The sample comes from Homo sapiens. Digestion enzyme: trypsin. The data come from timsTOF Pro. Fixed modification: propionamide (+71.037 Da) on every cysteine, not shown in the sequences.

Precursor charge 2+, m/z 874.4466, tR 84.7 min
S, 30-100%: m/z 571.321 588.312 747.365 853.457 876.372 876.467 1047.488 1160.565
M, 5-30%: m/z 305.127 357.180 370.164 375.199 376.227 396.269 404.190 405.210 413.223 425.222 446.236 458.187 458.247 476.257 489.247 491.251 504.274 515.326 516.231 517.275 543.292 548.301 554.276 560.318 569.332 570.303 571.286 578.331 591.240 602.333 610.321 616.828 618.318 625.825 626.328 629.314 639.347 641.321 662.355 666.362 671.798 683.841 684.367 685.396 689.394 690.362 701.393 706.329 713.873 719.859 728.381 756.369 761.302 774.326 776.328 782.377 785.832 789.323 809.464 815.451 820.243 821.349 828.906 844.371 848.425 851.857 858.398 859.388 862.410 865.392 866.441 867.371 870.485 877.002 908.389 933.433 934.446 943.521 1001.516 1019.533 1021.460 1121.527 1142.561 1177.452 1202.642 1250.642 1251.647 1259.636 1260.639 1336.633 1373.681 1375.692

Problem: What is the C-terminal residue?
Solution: Arginine (R)

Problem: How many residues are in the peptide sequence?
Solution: Peptide length = 14 residues.

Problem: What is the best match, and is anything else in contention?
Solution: AIW[+3.9949]NVINWENVTER
P(correct): 90%

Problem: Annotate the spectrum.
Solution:
375.199 → b(3)
404.190 → int W[+3.9949]NV
405.210 → y(3)
489.247 → b(4)
504.274 → y(4)
517.275 → int IW[+3.9949]NV
560.318 → a(5)
570.303 → b(5)-H2O
571.286 → b(5)-NH3
588.312 → b(5)
618.318 → y(5)
684.367 → b(6)-NH3
701.393 → b(6)
747.365 → y(6)
782.377 → y(12)^2+
815.451 → b(7)
933.433 → y(7)
1001.516 → b(8)
1047.488 → y(8)
1142.561 → y(9)-H2O
1160.565 → y(9)
1259.636 → y(10)
1260.639 → y(10) isotope
1373.681 → y(11)

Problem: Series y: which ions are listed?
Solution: y3, y4, y5, y6, y7, y8, y9, y10, y11 and y12.

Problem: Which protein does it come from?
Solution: Superoxide dismutase [Mn], mitochondrial (SOD2, P04179), residues 203 to 216.